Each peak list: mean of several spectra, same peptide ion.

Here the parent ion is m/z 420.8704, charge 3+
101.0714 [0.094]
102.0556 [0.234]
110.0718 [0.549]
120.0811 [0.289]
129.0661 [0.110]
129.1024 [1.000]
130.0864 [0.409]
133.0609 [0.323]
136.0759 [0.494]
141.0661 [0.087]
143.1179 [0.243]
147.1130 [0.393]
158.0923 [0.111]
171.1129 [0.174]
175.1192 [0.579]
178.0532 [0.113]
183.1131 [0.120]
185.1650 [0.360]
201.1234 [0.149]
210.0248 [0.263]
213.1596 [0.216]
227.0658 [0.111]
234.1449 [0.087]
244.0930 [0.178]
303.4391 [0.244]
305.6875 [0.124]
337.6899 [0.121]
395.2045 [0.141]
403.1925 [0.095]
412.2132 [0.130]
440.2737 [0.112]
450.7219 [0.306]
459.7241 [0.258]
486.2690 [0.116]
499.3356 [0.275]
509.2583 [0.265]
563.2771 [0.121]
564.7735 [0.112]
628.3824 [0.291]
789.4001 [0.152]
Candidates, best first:
#1 DQVEDYAHRK: 99%
Theoretical neutral mass: 1259.5895 Da
Bonds covered: 6 of 9
Residues the ladder does not order: D1-Q2, Y6-A7, H8-R9
Assigned peaks: [(101.0714, "immonium Q"), (102.0556, "immonium E"), (110.0718, "immonium H"), (129.1024, "y1-H2O"), (130.0864, "y1-NH3"), (136.0759, "immonium Y"), (147.1130, "y1"), (227.0658, "b2-NH3"), (244.0930, "b2"), (337.6899, "y5^2+"), (395.2045, "y6^2+"), (440.2737, "y3"), (450.7219, "y7-H2O^2+"), (459.7241, "y7^2+"), (509.2583, "y8^2+"), (564.7735, "y9-NH3^2+"), (789.4001, "y6")]

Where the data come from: Species: Escherichia coli. Ion dissociation was performed by HCD.